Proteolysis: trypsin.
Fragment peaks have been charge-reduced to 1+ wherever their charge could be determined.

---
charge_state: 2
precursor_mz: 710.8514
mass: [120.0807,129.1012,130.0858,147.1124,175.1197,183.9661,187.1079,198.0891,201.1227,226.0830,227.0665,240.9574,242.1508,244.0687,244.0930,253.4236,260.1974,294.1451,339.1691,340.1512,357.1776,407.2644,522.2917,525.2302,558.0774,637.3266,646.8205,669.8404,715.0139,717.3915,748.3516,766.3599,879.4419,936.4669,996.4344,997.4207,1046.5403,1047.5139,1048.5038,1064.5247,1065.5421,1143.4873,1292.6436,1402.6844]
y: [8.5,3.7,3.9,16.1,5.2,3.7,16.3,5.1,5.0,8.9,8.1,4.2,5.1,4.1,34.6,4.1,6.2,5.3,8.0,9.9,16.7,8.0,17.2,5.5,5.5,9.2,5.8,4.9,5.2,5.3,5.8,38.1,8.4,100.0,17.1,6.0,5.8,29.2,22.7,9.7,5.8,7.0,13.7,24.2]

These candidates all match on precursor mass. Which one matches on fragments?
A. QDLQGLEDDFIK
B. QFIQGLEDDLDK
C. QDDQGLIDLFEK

Selected: A, QDLQGLEDDFIK. Matched b and y ion counts: 13 for A, 3 for B and 4 for C.

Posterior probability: 99%
Peak annotations:
imm F	120.0807
y1-H2O	129.1012
y1-NH3	130.0858
y1	147.1124
b2-H2O	226.0830
b2-NH3	227.0665
internal LQ	242.1508
b2	244.0930
y2	260.1974
b3-H2O	339.1691
b3-NH3	340.1512
b3	357.1776
y3	407.2644
y4	522.2917
b5-NH3	525.2302
y5	637.3266
y11^2	646.8205
y6-H2O	748.3516
y6	766.3599
y7	879.4419
y8	936.4669
b9-H2O	996.4344
b9-NH3	997.4207
y9	1064.5247
b10-H2O	1143.4873
y11	1292.6436